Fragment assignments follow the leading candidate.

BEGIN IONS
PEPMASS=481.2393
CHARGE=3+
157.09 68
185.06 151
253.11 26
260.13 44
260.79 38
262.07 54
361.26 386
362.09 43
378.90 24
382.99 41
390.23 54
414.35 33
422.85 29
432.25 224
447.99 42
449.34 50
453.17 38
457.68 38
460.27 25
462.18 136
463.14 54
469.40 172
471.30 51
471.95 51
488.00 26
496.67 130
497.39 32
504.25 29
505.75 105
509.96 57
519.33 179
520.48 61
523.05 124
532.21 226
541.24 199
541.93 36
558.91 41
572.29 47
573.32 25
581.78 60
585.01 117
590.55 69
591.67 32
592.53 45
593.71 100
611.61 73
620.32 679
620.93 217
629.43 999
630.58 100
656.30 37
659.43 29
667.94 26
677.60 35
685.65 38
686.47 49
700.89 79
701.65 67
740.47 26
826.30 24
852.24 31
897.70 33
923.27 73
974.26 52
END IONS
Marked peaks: b2 (185.06), y2 (262.07), y3 (361.26), y3 M+1 (362.09), y4 or y9^2 (432.25), b10^2 (462.18), b11-18^2 (496.67), b11^2 (505.75), y5 (519.33), y5 M+1 (520.48), b12-18^2 (532.21), b12^2 (541.24), y6-18 (572.29), y12-18^2 (585.01), y12^2 (593.71), y13-18^2 (620.32), y13^2 (629.43)
Top hit: ALAADHDASASAVSR
Confidence: 0.99
Mods: none | Chemical formula: C58H96N20O23 | Calculated monoisotopic mass: 1440.6957 Da | Intensity explained: 61% | Cleavages seen: 6 of 14 | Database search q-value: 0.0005 | Order not fixed by the main ion series: A1-L2, A4-A10, S14-R15

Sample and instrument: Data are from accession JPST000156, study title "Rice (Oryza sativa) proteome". Sample from Oryza sativa. The sample: material: undifferentiated cultured cells; extract: tryptic digest; fraction: SCX fraction 2. Protease used: trypsin. These spectra were measured on LTQ Orbitrap. MS2 resolution: low (0.5 m/z tolerance).